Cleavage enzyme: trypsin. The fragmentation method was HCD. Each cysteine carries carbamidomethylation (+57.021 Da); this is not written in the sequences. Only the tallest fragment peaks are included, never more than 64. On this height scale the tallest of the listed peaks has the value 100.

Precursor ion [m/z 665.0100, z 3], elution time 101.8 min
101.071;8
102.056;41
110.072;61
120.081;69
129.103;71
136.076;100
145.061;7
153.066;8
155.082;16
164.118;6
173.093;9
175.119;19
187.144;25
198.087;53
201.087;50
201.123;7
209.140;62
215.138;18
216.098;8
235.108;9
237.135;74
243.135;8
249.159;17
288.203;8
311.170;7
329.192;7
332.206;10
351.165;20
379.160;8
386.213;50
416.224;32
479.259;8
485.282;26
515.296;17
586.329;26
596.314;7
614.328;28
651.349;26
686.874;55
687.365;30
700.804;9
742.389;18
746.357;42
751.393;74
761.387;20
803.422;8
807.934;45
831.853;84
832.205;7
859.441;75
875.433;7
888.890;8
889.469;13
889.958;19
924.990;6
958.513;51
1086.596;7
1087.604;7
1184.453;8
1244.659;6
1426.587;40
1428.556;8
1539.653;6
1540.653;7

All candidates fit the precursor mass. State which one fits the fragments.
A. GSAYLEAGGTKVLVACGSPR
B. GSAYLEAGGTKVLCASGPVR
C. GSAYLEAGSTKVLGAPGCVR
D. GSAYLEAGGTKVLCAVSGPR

The peptide is GSAYLEAGGTKVLCAVSGPR (D). b and y ions that find a matching peak: 16 for A, 17 for B, 11 for C and 19 for D.

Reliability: firm
Identified fragments:
  102.06 E immonium
  136.08 Y immonium
  145.06 b2
  155.08 int. GP
  173.09 int. EA-28
  175.12 y1
  198.09 b3-18
  201.09 int. EA
  215.14 int. LE-28
  216.10 b3
  235.11 int. AY
  243.14 int. LE
  329.19 y3
  351.17 a4
  379.16 b4
  416.22 y4
  515.30 y5
  586.33 y6
  614.33 y12-17^2+
  651.35 y13^2+
  686.87 y14^2+
  742.39 y15-18^2+
  746.36 y7
  751.39 y15^2+
  807.93 y16^2+
  859.44 y8
  889.47 y17^2+
  924.99 y18^2+
  958.51 y9
  1086.60 y10
  1087.60 y10 isotope
  1244.66 y12